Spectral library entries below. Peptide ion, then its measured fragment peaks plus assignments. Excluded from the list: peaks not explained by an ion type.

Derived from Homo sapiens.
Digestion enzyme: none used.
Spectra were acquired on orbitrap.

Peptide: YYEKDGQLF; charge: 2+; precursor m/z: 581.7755
- 136.076/999 <immonium Y>
- 299.140/400 <a2>
- 86.097/379 <immonium L/I>
- 120.082/284 <immonium F>
- 166.087/253 <y1>
- 84.082/123 <immonium K-NH3>
- 884.376/106 <b7>
- 836.415/96 <y7>
- 327.135/80 <b2>
- 707.374/63 <y6>
- 301.116/56 <internal-DGQ>
- 279.170/54 <y2>
- 818.390/41 <y7-H2O>
- 101.072/38 <immonium Q>
- 84.044/37 <immonium E-H2O>
- 999.472/35 <y8>
- 414.202/30 <internal-DGQL>
- 456.175/28 <b3>
- 699.293/27 <b5>
Conf.: 99%

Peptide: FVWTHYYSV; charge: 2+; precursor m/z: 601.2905
- 120.081/999 <immonium F>
- 219.150/705 <a2>
- 110.072/361 <immonium H>
- 136.076/192 <immonium Y>
- 425.194/190 <internal-WTH>
- 588.255/147 <internal-WTHY>
- 205.119/146 <y2>
- 301.131/103 <internal-HY>
- 247.145/103 <b2>
- 159.092/101 <immonium W>
- 118.087/100 <y1>
- 668.304/75 <y5>
- 407.184/73 <internal-WTH-H2O>
- 402.178/71 <internal-THY>
- 955.432/60 <y7>
- 239.115/59 <internal-TH>
- 273.136/54 <internal-HY-CO>
- 769.355/51 <y6>
- 806.404/46 <a6>
- 937.431/44 <y7-H2O>
- 834.406/43 <b6>
- 187.109/41 <y2-H2O>
- 464.196/40 <internal-HYY>
- 251.103/21 <internal-YS>
Conf.: 99%

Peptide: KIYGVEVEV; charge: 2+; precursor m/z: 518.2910
- 229.119/999 <y2-H2O>
- 690.384/627 <b6>
- 118.087/619 <y1>
- 102.056/405 <immonium E>
- 84.082/356 <immonium K-NH3>
- 86.097/310 <immonium L/I>
- 789.450/296 <b7>
- 561.341/253 <b5>
- 84.045/210 <immonium E-H2O>
- 449.205/164 <internal-YGVE>
- 405.253/154 <b3>
- 136.076/133 <immonium Y>
- 533.345/132 <a5>
- 662.388/126 <a6>
- 320.161/72 <internal-YGV>
- 672.381/69 <b6-H2O>
- 385.210/65 <internal-GVEV>
- 247.130/57 <y2>
- 286.140/54 <internal-GVE>
- 377.256/53 <a3>
- 395.229/53 <b7++>
- 214.192/51 <a2>
- 358.163/42 <internal-EVE>
- 242.187/38 <b2>
- 221.094/36 <internal-YG>
- 387.240/33 <b3-H2O>
- 340.151/32 <internal-EVE-H2O>
Conf.: 99%